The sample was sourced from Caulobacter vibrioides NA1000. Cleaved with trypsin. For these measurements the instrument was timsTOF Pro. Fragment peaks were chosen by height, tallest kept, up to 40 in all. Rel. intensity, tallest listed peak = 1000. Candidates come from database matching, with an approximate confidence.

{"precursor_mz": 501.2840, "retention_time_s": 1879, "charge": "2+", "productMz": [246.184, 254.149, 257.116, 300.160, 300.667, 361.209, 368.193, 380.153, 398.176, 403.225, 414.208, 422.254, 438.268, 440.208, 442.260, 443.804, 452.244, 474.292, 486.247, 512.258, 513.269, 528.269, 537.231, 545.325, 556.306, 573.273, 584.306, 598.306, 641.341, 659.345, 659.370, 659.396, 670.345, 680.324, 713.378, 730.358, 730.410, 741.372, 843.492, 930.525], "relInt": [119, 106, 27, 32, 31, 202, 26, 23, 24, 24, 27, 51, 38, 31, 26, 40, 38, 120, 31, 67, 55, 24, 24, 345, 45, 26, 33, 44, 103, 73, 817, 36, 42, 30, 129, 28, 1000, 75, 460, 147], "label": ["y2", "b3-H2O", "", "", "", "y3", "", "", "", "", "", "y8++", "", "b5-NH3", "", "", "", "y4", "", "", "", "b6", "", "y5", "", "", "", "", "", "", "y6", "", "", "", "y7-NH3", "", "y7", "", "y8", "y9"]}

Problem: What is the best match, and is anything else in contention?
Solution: ASLANALDVK
Confidence: firm, 99%